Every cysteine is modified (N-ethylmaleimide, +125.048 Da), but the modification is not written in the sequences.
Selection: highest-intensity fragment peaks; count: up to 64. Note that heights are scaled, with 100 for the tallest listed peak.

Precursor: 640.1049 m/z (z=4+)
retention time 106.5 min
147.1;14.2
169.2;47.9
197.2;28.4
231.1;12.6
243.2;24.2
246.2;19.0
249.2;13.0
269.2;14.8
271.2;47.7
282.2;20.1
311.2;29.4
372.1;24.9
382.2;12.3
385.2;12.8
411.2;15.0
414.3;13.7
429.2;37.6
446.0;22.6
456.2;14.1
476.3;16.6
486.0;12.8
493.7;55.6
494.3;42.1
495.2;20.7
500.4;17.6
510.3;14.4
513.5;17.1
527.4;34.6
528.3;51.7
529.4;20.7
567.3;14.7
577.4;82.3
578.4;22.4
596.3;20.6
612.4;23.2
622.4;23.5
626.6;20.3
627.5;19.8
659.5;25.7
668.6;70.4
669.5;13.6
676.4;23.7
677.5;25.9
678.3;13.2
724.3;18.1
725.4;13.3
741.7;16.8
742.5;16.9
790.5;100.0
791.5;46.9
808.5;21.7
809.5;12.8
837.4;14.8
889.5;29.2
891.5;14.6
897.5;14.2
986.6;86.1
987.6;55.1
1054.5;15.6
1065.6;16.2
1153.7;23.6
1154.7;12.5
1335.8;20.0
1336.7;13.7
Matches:
- [+42.0106]-VETGVLKPGMVVTFAPVNVTTEVK 85%
PTMs: acetylation on the N-terminus
Molecular formula: C116H193N27O35S
Calculated monoisotopic mass: 2556.3873 Da
Share of listed intensity explained: 56%
Bond coverage: 15 of 23
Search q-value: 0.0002
Observed mass: 2556.390 Da
Explained peaks:
- 147.1: y1
- 243.2: a2
- 246.2: y2
- 271.2: b2
- 372.1: b3
- 385.2: b7(2+)
- 411.2: b4-18
- 429.2: b4
- 476.3: y4
- 510.3: b5-18
- 528.3: b5
- 529.4: b5 M+1
- 577.4: y5
- 578.4: y5 M+1
- 668.6: b13-18(2+)
- 676.4: y6
- 677.5: b13(2+) or y19(3+)
- 790.5: y7
- 791.5: y7 M+1
- 889.5: y8
- 986.6: y9
- 987.6: y9 M+1
- 1054.5: b10
- 1065.6: y20(2+)
- 1153.7: b11
- 1154.7: b11 M+1
- 1335.8: b13-18
- 1336.7: b13-18 M+1

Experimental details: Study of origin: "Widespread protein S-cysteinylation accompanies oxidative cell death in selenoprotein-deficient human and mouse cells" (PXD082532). The study covers Homo sapiens and Mus musculus. The sample: extract: in-gel tryptic digest. The proteins underwent trypsin digestion. These are HCD spectra acquired on Orbitrap Fusion Lumos. Fragment tolerance: 0.5 m/z.